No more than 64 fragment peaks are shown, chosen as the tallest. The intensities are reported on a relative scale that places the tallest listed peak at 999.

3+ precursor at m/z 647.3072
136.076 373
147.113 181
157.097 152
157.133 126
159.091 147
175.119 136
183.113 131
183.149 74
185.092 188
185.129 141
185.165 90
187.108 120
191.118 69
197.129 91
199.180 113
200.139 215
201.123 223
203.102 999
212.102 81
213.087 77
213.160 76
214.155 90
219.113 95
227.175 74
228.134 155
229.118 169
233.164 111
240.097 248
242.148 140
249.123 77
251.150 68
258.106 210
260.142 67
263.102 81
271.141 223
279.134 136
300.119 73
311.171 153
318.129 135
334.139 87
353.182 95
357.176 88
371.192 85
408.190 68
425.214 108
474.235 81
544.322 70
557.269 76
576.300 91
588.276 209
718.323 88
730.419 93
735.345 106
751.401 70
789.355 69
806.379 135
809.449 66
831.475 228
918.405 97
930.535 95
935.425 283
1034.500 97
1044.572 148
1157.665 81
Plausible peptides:
- NPVNYFAEVEQIAFDPS | 50%
- NPVNYFAEVEQLAFDPS | 50%
I/L variants: identical fragment masses.
Annotation (top candidate):
* 203.102 = y2
* 318.129 = y3
* 212.102 = b2
* 311.171 = b3
* 425.214 = b4
* 588.276 = b5
* 735.345 = b6
* 806.379 = b7
* 935.425 = b8
* 1034.500 = b9
* 185.092 = y2-H2O
* 300.119 = y3-H2O
* 408.190 = b4-NH3
* 718.323 = b6-NH3
* 789.355 = b7-NH3
* 918.405 = b8-NH3
* 334.139 = int(AFD)
* 353.182 = int(EQI-H2O)
* 357.176 = int(VEQ)
* 371.192 = int(EQI)
* 474.235 = int(PVNY)
* 136.076 = immonium Y

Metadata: The biological source of the sample is Homo sapiens. The sample: material: cerebral thrombus; clinical group: acute ischemic stroke with large vessel occlusion; treatment: mechanical thrombectomy; extract: gel portion 130-40 kDa, in-gel tryptic digest. The sample was digested using trypsin. Acquired on Q Exactive with HCD.